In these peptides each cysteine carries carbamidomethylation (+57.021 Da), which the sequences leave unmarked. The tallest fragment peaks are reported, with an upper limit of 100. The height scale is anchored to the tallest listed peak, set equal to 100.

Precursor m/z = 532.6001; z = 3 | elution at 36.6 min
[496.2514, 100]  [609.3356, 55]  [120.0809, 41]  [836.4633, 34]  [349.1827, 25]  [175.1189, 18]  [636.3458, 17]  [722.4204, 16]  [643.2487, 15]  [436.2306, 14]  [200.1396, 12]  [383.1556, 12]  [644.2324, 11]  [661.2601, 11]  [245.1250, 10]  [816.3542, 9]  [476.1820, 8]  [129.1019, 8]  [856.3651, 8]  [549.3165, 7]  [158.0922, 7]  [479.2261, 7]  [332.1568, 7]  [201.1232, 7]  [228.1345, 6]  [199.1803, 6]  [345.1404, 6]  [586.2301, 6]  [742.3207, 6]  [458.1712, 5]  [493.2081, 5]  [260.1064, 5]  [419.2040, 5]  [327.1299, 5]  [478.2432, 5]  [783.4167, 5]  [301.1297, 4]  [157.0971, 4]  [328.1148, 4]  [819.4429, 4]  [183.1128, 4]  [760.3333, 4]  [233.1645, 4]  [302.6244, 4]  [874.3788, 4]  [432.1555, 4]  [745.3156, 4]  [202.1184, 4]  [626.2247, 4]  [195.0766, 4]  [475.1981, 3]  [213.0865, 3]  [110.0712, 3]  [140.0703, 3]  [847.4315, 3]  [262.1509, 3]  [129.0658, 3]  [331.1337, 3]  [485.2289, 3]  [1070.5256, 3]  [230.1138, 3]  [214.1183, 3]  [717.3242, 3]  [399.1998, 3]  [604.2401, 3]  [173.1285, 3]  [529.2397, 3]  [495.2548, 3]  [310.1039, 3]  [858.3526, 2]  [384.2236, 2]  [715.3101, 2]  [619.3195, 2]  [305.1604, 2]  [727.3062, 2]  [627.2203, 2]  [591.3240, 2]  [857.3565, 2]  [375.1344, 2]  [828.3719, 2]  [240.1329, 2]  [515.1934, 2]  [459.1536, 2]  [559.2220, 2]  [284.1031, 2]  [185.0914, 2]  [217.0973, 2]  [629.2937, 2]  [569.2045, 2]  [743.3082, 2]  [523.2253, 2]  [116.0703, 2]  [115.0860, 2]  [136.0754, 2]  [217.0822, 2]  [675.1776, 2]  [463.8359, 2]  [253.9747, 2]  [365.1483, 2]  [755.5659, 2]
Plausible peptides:
1) QTDMQGVNLLFSSR [99%]
Modifications: none; Chemical formula: C67H110N20O23S; Calculated mass: 1594.7773 Da; Mass error: +0.7 ppm; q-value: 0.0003; Order taken from the database: Q1-T2
Assigned peaks: y1 at 175.1189 | y2 at 262.1509 | y3 at 349.1827 | y4 at 496.2514 | y5 at 609.3356 | y6 at 722.4204 | y7 at 836.4633 | b2 at 230.1138 | b3 at 345.1404 | b4 at 476.1820 | b5 at 604.2401 | b6 at 661.2601 | b7 at 760.3333 | b8 at 874.3788 | y1-NH3 at 158.0922 | y2-NH3 at 245.1250 | y3-NH3 at 332.1568 | y4-H2O at 478.2432 | y4-NH3 at 479.2261 | y5-H2O at 591.3240 | y7-NH3 at 819.4429 | b2-NH3 at 213.0865 | b3-H2O at 327.1299 | b3-NH3 at 328.1148 | b4-H2O at 458.1712 | b4-NH3 at 459.1536 | b5-H2O at 586.2301 | b6-H2O at 643.2487 | b6-NH3 at 644.2324 | b7-H2O at 742.3207 | b7-NH3 at 743.3082 | b8-H2O at 856.3651 | a2 at 202.1184 | internal GV-CO at 129.1019 | internal GV at 157.0971 | internal NL-CO at 200.1396 | internal VN at 214.1183 | internal TD at 217.0822 | internal NL at 228.1345 | internal MQ at 260.1064 | internal DMQ at 375.1344 | internal GVNL at 384.2236 | internal QGVN at 399.1998 | internal DMQG at 432.1555 | imm(F) at 120.0809

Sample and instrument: The sample was digested using trypsin. Note that the instrument was Q Exactive.